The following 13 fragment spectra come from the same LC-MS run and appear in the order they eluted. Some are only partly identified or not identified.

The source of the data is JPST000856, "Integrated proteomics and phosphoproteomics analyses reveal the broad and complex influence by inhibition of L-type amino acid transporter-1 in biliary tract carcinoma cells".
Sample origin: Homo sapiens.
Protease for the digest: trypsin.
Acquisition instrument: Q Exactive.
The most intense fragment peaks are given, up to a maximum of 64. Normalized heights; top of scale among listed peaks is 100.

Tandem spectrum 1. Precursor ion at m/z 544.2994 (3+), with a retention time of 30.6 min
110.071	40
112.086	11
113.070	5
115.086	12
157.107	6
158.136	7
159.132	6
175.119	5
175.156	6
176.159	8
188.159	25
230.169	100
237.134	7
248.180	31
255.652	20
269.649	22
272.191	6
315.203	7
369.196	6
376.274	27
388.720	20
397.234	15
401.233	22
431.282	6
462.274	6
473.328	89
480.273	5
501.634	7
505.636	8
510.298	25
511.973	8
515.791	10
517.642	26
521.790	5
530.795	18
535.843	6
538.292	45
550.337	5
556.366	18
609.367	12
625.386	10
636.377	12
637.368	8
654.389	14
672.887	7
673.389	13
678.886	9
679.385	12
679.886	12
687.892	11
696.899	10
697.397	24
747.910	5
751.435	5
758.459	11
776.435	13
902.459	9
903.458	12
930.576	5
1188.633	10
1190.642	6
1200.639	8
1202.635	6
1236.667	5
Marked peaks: {"376.274": "y1+ +K[TMT6plex]", "473.328": "y2+ +P", "401.233": "b3+ +[TMT6plex]-GGG", "538.292": "b4+ +H", "269.649": "b4++", "397.234": "b6++ +VR", "556.366": "y3-H3PO4+", "776.435": "b6-NH3+", "388.720": "b6-NH3++", "480.273": "b8-H2O++", "530.795": "b9-H3PO4++", "510.298": "a4+", "110.071": "imm(H)", "112.086": "imm(R-NH3)", "230.169": "tag ion"}
Peptide matches:
* [TMT6plex]-GGGHVRPST[Phospho]PK[TMT6plex] (leaning)
* [TMT6plex]-GGGHVRPS[Phospho]TPK[TMT6plex] (doubtful)
Same sequence; the site is what is uncertain.
From protein: Protein phosphatase 1 regulatory subunit 26 (PPP1R26, Q5T8A7); Position in protein: 598-608; Precursor neutral mass: 1629.876 Da

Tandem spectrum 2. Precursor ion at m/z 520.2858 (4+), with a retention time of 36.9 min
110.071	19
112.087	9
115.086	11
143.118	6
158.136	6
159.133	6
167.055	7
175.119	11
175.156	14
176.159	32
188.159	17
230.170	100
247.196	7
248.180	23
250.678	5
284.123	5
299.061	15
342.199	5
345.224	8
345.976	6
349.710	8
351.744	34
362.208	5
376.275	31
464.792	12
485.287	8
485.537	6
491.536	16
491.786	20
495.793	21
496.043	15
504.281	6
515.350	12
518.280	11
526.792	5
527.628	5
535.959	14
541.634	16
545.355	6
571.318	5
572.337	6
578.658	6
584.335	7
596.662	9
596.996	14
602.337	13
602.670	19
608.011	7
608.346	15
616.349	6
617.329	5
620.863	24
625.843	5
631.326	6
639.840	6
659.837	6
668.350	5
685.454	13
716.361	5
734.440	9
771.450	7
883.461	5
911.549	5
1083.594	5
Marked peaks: {"376.275": "y1+ +K[TMT6plex]", "351.744": "y4++ +GLR", "464.792": "y6++ +PE", "572.337": "y8++ +SQ", "620.863": "y9++ +P", "515.350": "y2-NH3+", "685.454": "y4-NH3+", "911.549": "y6-NH3+", "584.335": "b3-H3PO4+", "526.792": "b7-H3PO4++", "639.840": "b9-H3PO4++", "668.350": "b10-H3PO4++", "495.793": "precursor-H3PO4++++", "284.123": "internal PEG", "112.087": "imm(R-NH3)", "230.170": "tag ion", "496.043": "precursor-H3PO4++++ isotope"}
Peptide matches:
* [TMT6plex]-S[Phospho]RERPSQPEGLRK[TMT6plex] (fairly confident)
Intensity explained: 40%; From protein: Eukaryotic translation initiation factor 4 gamma 1 (EIF4G1, Q04637); Position in protein: 1194-1206; Precursor neutral mass: 2077.114 Da

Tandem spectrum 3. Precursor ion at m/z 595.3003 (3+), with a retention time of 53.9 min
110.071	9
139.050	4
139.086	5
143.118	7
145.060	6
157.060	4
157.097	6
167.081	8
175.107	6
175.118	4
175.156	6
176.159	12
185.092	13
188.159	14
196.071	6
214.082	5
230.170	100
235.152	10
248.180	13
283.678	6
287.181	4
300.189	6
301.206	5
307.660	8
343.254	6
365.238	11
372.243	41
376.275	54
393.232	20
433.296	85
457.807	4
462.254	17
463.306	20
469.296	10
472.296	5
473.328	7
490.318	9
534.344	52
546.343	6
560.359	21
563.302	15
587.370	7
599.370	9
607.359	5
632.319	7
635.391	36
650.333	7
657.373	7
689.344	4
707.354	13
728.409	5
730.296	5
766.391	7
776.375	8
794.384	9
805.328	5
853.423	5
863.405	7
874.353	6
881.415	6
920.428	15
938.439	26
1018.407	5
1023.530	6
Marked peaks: {"376.275": "y1+ +K[TMT6plex]", "433.296": "y2+ +G", "534.344": "y3+ +T", "635.391": "y4+ +T", "393.232": "b1+ +[TMT6plex]-Y", "805.328": "b5+", "462.254": "b2-H3PO4+", "563.302": "b3-H3PO4+", "650.333": "b4-H3PO4+", "730.296": "b4-H2O+", "707.354": "b5-H3PO4+", "794.384": "b6-H3PO4+", "874.353": "b6-H2O+", "881.415": "b7-H3PO4+", "938.439": "b8-H3PO4+", "1018.407": "b8-H2O+", "365.238": "a1+", "145.060": "internal SG", "230.170": "tag ion"}
Peptide matches:
* [TMT6plex]-YS[Phospho]TSGSSGLTTGK[TMT6plex] (fairly confident)
* [TMT6plex]-YST[Phospho]SGSSGLTTGK[TMT6plex] (doubtful)
Same sequence; the site is what is uncertain.
Intensity explained: 56%; From protein: MICOS complex subunit MIC60 (IMMT, Q16891); Position in protein: 33-45; Precursor neutral mass: 1782.879 Da

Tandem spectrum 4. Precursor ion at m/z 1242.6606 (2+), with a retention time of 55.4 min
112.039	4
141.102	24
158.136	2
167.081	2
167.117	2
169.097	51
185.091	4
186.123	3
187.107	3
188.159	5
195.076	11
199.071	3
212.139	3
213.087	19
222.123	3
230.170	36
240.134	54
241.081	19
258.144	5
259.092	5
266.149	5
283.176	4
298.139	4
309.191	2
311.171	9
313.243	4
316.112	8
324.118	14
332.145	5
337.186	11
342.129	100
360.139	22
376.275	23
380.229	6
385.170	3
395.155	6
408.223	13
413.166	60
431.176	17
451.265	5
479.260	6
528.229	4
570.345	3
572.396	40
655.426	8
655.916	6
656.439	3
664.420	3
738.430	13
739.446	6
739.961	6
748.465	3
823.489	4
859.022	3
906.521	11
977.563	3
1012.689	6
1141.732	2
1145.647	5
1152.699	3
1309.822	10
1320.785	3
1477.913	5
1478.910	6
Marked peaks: {"376.275": "y1+ +K[TMT6plex]", "572.396": "y3+ +PV", "259.092": "b2+ +[Acetyl]-SE", "360.139": "b3+ +T", "431.176": "b4+ +A", "528.229": "b5+ +P", "655.426": "y4-H3PO4+", "1012.689": "y5-H3PO4+", "1141.732": "y6-H3PO4+", "1309.822": "y8-H3PO4+", "1477.913": "y10-H3PO4+", "859.022": "y13-H3PO4++", "241.081": "b2-H2O+", "342.129": "b3-H2O+", "413.166": "b4-H2O+", "332.145": "a3+", "141.102": "internal AP-CO", "169.097": "internal AP", "240.134": "internal APA", "266.149": "internal PAP", "298.139": "internal PAE", "311.171": "internal APAA", "337.186": "internal PAAP", "408.223": "internal PAAPA", "479.260": "internal PAAPAA", "823.489": "internal PAPAEK[TMT6plex]", "230.170": "tag ion", "1478.910": "y10-H3PO4+ isotope"}
Peptide matches:
* [Acetyl]-SETAPAAPAAPAPAEK[TMT6plex]T[Phospho]PVK[TMT6plex] (confident)
Intensity explained: 74%; From protein: Histone H1.4 (H1-4, P10412); Position in protein: 2-21; Precursor neutral mass: 2483.307 Da

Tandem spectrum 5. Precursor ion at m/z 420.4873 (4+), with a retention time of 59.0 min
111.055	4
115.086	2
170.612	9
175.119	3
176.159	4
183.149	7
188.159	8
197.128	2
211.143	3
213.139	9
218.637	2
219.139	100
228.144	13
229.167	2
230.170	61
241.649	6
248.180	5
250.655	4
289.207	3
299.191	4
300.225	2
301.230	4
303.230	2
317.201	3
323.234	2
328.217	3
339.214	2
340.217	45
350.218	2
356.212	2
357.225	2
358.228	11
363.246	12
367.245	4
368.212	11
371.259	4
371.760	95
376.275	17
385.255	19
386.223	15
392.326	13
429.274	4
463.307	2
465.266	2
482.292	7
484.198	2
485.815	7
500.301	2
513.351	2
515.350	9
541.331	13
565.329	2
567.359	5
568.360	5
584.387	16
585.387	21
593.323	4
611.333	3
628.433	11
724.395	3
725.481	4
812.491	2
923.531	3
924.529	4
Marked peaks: {"376.275": "y1+ +K[TMT6plex]", "323.234": "y3++ +LR", "371.760": "y4++ +P", "429.274": "y5++ +D", "485.815": "y6++ +L", "317.201": "b1+ +[TMT6plex]-S", "484.198": "b2+ +S[Phospho]", "515.350": "y2-NH3+", "628.433": "y3-NH3+", "725.481": "y4-NH3+", "363.246": "y4-NH3++", "541.331": "y7-NH3++", "386.223": "b2-H3PO4+", "611.333": "b4-H3PO4+", "289.207": "a1+", "367.245": "internal PLR", "230.170": "tag ion"}
Peptide matches:
* [TMT6plex]-SS[Phospho]PQLDPLRK[TMT6plex] (fairly confident)
Intensity explained: 41%; From protein: Protein LSM14 homolog A (LSM14A, Q8ND56); Position in protein: 182-191; Precursor neutral mass: 1677.920 Da

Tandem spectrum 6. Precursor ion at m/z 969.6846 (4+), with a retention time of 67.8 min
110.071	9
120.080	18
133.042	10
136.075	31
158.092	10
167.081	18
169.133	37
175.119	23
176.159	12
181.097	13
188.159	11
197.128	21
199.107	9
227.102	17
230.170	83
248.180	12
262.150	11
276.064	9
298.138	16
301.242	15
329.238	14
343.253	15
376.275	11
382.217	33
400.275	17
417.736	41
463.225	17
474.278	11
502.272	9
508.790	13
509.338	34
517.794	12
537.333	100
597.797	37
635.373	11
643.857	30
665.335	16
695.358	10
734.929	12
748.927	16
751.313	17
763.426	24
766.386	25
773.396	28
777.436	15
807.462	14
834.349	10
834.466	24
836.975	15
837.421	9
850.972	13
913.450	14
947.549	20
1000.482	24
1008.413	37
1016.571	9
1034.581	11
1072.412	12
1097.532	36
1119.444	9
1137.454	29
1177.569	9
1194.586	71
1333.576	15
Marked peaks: {"175.119": "y1+ +R", "262.150": "y2+ +S", "463.225": "y4+ +SN", "751.313": "y6+ +C[Carbamidomethyl]Q", "1072.412": "y9+ +SSM[Oxidation]", "329.238": "b1+ +[TMT6plex]-V", "773.396": "b5+", "158.092": "y1-NH3+", "834.349": "y7-CH4SO+", "1008.413": "y9-CH4SO+", "1137.454": "y10-CH4SO+", "1333.576": "y12-CH4SO+", "643.857": "b8-H3PO4++", "748.927": "b10-H3PO4++", "777.436": "b11-H3PO4++", "850.972": "b12-H3PO4++", "301.242": "a1+", "120.080": "imm(F)", "133.042": "imm(C(cam))", "136.075": "imm(Y)", "230.170": "tag ion"}
Peptide matches:
* [TMT6plex]-VSNQDSK[TMT6plex]S[Phospho]PLGFYC[Carbamidomethyl]DQNPVESSM[Oxidation]C[Carbamidomethyl]QSNSR (leaning)
* [TMT6plex]-VSNQDS[Phospho]K[TMT6plex]SPLGFYC[Carbamidomethyl]DQNPVESSM[Oxidation]C[Carbamidomethyl]QSNSR (doubtful)
Same sequence; the site is what is uncertain.
From protein: Nuclear receptor coactivator 3 (NCOA3, Q9Y6Q9); Position in protein: 562-590; Precursor neutral mass: 3874.709 Da

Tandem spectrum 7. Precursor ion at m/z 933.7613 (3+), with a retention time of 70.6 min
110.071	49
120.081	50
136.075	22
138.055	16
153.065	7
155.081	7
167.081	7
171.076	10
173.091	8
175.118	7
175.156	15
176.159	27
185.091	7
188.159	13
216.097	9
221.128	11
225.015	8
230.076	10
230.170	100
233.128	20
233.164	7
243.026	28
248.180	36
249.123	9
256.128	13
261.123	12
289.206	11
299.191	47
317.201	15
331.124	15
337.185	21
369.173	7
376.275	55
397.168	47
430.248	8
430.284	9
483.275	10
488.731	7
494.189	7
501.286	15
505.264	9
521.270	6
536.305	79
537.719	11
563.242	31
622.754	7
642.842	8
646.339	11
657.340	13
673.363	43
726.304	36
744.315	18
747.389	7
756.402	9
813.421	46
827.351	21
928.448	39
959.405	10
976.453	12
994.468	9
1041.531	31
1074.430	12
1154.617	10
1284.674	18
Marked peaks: {"376.275": "y1+ +K[TMT6plex]", "536.305": "y2+ +C[Carbamidomethyl]", "673.363": "y3+ +H", "337.185": "y3++", "397.168": "b1+ +[TMT6plex]-S[Phospho]", "744.315": "b4+ +PSY", "959.405": "b6+ +TN", "1074.430": "b7+ +D", "756.402": "y4-CH4SO+", "813.421": "y5-CH4SO+", "928.448": "y6-CH4SO+", "1041.531": "y7-CH4SO+", "1154.617": "y8-CH4SO+", "483.275": "b3-H3PO4+", "563.242": "b3-H2O+", "646.339": "b4-H3PO4+", "726.304": "b4-H2O+", "747.389": "b5-H3PO4+", "827.351": "b5-H2O+", "976.453": "b7-H3PO4+", "369.173": "a1+", "155.081": "internal TA-H2O", "167.081": "internal PS-H2O", "173.091": "internal TA", "185.091": "internal PS", "216.097": "internal TN", "221.128": "internal TF-CO", "230.076": "internal ND", "249.123": "internal TF", "331.124": "internal TND", "494.189": "internal YTND", "110.071": "imm(H)", "120.081": "imm(F)", "136.075": "imm(Y)", "230.170": "tag ion"}
Peptide matches:
* [TMT6plex]-S[Phospho]PSYTNDSTATFIIDGM[Oxidation]HC[Carbamidomethyl]K[TMT6plex] (fairly confident)
Intensity explained: 68%; From protein: Copper-transporting ATPase 1 (ATP7A, Q04656); Position in protein: 270-289; Precursor neutral mass: 2798.262 Da

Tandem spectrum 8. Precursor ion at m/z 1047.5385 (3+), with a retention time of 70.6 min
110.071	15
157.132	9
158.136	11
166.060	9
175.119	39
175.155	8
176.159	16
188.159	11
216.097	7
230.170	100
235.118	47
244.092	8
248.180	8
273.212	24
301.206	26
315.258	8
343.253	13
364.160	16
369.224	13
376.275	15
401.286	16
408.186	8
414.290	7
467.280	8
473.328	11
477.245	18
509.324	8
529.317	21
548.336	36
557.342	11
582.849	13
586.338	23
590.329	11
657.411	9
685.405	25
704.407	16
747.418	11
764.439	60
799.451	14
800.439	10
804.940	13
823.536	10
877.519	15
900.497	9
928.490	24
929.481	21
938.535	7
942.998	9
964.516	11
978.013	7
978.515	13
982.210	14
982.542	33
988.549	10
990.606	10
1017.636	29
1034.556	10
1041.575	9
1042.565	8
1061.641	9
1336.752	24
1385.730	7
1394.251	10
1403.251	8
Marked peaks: {"175.119": "y1+ +R", "401.286": "y3+ +LI", "764.439": "y6+ +PHE", "877.519": "y7+ +I", "990.606": "y8+ +I", "1061.641": "y9+ +A", "1336.752": "y12+ +SST", "301.206": "b1+ +[TMT6plex]-A", "747.418": "y6-NH3+", "467.280": "b3-H3PO4+", "548.336": "b6-H3PO4++", "273.212": "a1+", "364.160": "internal PHE", "477.245": "internal IPHE", "590.329": "internal PHELI", "110.071": "imm(H)", "230.170": "tag ion"}
Peptide matches:
* [TMT6plex]-APS[Phospho]RK[TMT6plex]DS[Phospho]LESDSSTAIIPHELIR (tentative)
* [TMT6plex]-APS[Phospho]RK[TMT6plex]DSLES[Phospho]DSSTAIIPHELIR (doubtful)
* [TMT6plex]-APSRK[TMT6plex]DS[Phospho]LES[Phospho]DSSTAIIPHELIR (doubtful)
Same sequence; the site is what is uncertain.
From protein: Suppressor of fused homolog (SUFU, Q9UMX1); Position in protein: 340-362; Precursor neutral mass: 3139.594 Da

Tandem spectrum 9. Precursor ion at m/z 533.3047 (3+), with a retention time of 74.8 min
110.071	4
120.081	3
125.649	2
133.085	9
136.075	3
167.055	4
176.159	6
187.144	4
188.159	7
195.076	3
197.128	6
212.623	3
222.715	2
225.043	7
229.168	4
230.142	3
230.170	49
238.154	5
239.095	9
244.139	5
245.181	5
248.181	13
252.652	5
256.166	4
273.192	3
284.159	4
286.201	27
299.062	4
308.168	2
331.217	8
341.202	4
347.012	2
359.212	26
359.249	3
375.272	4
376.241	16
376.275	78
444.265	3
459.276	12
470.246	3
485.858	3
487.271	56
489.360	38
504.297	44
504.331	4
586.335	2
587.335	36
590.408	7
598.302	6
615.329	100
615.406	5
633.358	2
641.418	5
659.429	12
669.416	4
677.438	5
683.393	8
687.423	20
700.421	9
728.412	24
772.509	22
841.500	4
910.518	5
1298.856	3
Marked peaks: {"376.275": "y1+ +K[TMT6plex]", "489.360": "y2+ +L", "245.181": "y2++", "590.408": "y3+ +T", "359.212": "b1+ +[TMT6plex]-E", "487.271": "b2+ +Q", "615.329": "b3+ +Q", "728.412": "b4+ +L", "841.500": "b5+ +L", "359.249": "y1-NH3+", "659.429": "y4-H3PO4+", "772.509": "y5-H3PO4+", "470.246": "b2-NH3+", "598.302": "b3-NH3+", "910.518": "b6-H3PO4+", "331.217": "a1+", "459.276": "a2+", "587.335": "a3+", "700.421": "a4+", "230.170": "tag ion"}
Peptide matches:
* [TMT6plex]-EQQLLS[Phospho]TLK[TMT6plex] (confident)
Intensity explained: 64%; From protein: Chromosome-associated kinesin KIF4A (KIF4A, O95239); Position in protein: 956-964; Precursor neutral mass: 1596.892 Da

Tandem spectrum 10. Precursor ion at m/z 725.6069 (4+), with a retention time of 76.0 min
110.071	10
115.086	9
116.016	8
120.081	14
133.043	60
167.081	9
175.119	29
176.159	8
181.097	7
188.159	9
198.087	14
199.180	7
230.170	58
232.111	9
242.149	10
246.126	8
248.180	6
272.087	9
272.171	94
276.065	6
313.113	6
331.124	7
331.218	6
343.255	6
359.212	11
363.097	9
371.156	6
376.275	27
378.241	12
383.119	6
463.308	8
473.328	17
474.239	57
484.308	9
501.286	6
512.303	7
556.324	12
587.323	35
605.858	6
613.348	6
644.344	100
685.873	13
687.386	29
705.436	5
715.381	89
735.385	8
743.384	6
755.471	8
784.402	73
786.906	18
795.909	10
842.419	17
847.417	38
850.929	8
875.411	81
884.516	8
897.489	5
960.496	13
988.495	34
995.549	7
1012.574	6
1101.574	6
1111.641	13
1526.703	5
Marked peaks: {"175.119": "y1+ +R", "272.171": "y2+ +P", "359.212": "b1+ +[TMT6plex]-E", "474.239": "b2+ +D", "587.323": "b3+ +L", "644.344": "b4+ +G", "715.381": "b5+ +A", "875.411": "b6+ +C[Carbamidomethyl]", "988.495": "b7+ +L", "1101.574": "b8+ +L", "755.471": "y5-H3PO4+", "378.241": "y5-H3PO4++", "884.516": "y6-H3PO4+", "1012.574": "y7-H3PO4+", "1111.641": "y8-H3PO4+", "556.324": "y8-H3PO4++", "605.858": "y9-H3PO4++", "685.873": "y10-H3PO4++", "743.384": "y11-H3PO4++", "786.906": "y12-H3PO4++", "850.929": "y13-H3PO4++", "331.218": "a1+", "687.386": "a5+", "847.417": "a6+", "960.496": "a7+", "242.149": "internal LQ", "276.065": "internal DC[Carbamidomethyl]", "313.113": "internal QSD-H2O", "331.124": "internal QSD", "363.097": "internal SDC[Carbamidomethyl]", "133.043": "imm(C(cam))", "230.170": "tag ion"}
Peptide matches:
* [TMT6plex]-EDLGAC[Carbamidomethyl]LLQSDC[Carbamidomethyl]VVQEGK[TMT6plex]S[Phospho]PR (confident)
Intensity explained: 71%; From protein: Cytochrome c oxidase assembly factor 5 (COA5, Q86WW8); Position in protein: 19-39; Precursor neutral mass: 2898.398 Da

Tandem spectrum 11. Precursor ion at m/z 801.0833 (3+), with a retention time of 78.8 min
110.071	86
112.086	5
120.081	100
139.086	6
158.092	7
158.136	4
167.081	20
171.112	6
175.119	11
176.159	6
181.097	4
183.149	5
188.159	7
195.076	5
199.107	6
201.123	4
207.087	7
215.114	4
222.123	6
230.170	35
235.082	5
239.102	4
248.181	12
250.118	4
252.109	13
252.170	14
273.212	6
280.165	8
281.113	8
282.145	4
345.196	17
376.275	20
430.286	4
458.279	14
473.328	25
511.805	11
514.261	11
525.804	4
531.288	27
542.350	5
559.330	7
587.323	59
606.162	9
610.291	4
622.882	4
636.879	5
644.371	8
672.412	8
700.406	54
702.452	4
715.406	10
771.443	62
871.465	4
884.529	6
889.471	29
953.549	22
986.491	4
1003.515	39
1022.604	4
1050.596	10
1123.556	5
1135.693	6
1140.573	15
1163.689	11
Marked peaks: {"175.119": "y1+ +R", "531.288": "y5+", "644.371": "y6+ +L", "715.406": "y7+ +A", "889.471": "y9+ +SS", "1003.515": "y10+ +N", "1140.573": "y11+ +H", "345.196": "b1+ +[TMT6plex]-D", "458.279": "b2+ +L", "587.323": "b3+ +E", "700.406": "b4+ +L", "771.443": "b5+ +A", "884.529": "b6+ +L", "158.092": "y1-NH3+", "215.114": "y2-NH3+", "514.261": "y5-NH3+", "871.465": "y9-H2O+", "986.491": "y10-NH3+", "1123.556": "y11-NH3+", "953.549": "b7-H3PO4+", "1050.596": "b8-H3PO4+", "1163.689": "b9-H3PO4+", "430.286": "a2+", "559.330": "a3+", "672.412": "a4+", "171.112": "internal PT-CO", "181.097": "internal PT-H2O", "199.107": "internal PT", "252.109": "internal HN", "110.071": "imm(H)", "112.086": "imm(R-NH3)", "230.170": "tag ion"}
Peptide matches:
* [TMT6plex]-DLELALS[Phospho]PIHNSSALPTTGR (confident)
Intensity explained: 64%; From protein: Serine/threonine-protein kinase greatwall (MASTL, Q96GX5); Position in protein: 364-383; Precursor neutral mass: 2400.228 Da

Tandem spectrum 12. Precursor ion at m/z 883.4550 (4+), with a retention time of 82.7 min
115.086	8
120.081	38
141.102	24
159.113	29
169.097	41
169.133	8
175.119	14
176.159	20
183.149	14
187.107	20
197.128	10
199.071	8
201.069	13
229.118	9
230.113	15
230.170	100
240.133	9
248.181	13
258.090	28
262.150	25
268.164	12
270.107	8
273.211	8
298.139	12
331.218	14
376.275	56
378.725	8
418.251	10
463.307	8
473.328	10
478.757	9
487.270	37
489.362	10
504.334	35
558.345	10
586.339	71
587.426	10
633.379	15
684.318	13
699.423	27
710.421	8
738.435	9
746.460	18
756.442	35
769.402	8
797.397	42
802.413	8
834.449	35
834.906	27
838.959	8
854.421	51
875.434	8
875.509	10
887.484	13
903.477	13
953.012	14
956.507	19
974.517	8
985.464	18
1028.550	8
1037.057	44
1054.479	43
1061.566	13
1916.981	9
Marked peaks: {"376.275": "y1+ +K[TMT6plex]", "504.334": "y2+ +Q", "633.379": "y3+ +E", "746.460": "y4+ +L", "875.509": "y5+ +E", "1061.566": "y7+ +GE", "838.959": "y10++ +EEK[TMT6plex]", "903.477": "y11++ +E", "953.012": "y12++ +V", "1037.057": "y14++ +PA", "331.218": "b1+ +[TMT6plex]-T", "418.251": "b2+ +S", "684.318": "b4+ +S[Phospho]V", "797.397": "b5+ +L", "854.421": "b6+ +G", "985.464": "b7+ +M", "1028.550": "y14-NH3++", "487.270": "b3-H3PO4+", "586.339": "b4-H3PO4+", "699.423": "b5-H3PO4+", "756.442": "b6-H3PO4+", "887.484": "b7-H3PO4+", "974.517": "b8-H3PO4+", "1054.479": "b8-H2O+", "769.402": "a5+", "141.102": "internal AP-CO", "159.113": "internal SV-CO", "169.097": "internal AP", "187.107": "internal SV", "229.118": "internal VE", "240.133": "internal APA", "268.164": "internal PAV", "230.170": "tag ion"}
Peptide matches:
* [TMT6plex]-TSS[Phospho]VLGMSVESAPAVEEEK[TMT6plex]GEELEQK[TMT6plex] (fairly confident)
* [TMT6plex]-TS[Phospho]SVLGMSVESAPAVEEEK[TMT6plex]GEELEQK[TMT6plex] (doubtful)
Same sequence; the site is what is uncertain.
Intensity explained: 67%; From protein: TP53-binding protein 1 (TP53BP1, Q12888); Position in protein: 117-142; Precursor neutral mass: 3529.791 Da

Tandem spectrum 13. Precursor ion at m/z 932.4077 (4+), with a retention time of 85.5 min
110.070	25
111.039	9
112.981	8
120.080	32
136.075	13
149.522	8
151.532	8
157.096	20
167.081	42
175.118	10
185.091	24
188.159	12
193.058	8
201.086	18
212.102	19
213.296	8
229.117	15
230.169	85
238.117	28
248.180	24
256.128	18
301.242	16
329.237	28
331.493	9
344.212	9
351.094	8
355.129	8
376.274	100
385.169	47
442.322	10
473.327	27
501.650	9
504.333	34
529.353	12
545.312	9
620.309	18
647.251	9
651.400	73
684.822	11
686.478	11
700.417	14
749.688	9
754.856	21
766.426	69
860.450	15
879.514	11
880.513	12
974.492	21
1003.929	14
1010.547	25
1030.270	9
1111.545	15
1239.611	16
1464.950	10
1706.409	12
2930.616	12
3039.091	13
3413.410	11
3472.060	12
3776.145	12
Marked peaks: {"376.274": "y1+ +K[TMT6plex]", "504.333": "y2+ +Q", "651.400": "y3+ +F", "766.426": "y4+ +D", "879.514": "y5+ +I", "1010.547": "y6+ +M", "329.237": "b1+ +[TMT6plex]-V", "442.322": "b2+ +L", "529.353": "b3+ +S", "700.417": "b5+ +GN", "860.450": "b6+ +C[Carbamidomethyl]", "974.492": "b7+ +N", "1111.545": "b8+ +H", "1239.611": "b9+ +Q", "620.309": "b9++", "684.822": "b10++ +E", "754.856": "b12-H3PO4++", "301.242": "a1+", "201.086": "internal AE", "229.117": "internal ID", "110.070": "imm(H)", "120.080": "imm(F)", "230.169": "tag ion", "880.513": "y5+ isotope"}
Peptide matches:
* [TMT6plex]-VLSGNC[Carbamidomethyl]NHQEGT[Phospho]SSDDELPS[Phospho]AEMIDFQK[TMT6plex] (doubtful)
* [TMT6plex]-VLSGNC[Carbamidomethyl]NHQEGT[Phospho]SS[Phospho]DDELPSAEMIDFQK[TMT6plex] (doubtful)
* [TMT6plex]-VLSGNC[Carbamidomethyl]NHQEGT[Phospho]S[Phospho]SDDELPSAEMIDFQK[TMT6plex] (doubtful)
Same sequence; the site is what is uncertain.
From protein: Intron Large complex component GCFC2 (GCFC2, P16383); Position in protein: 417-444; Precursor neutral mass: 3725.602 Da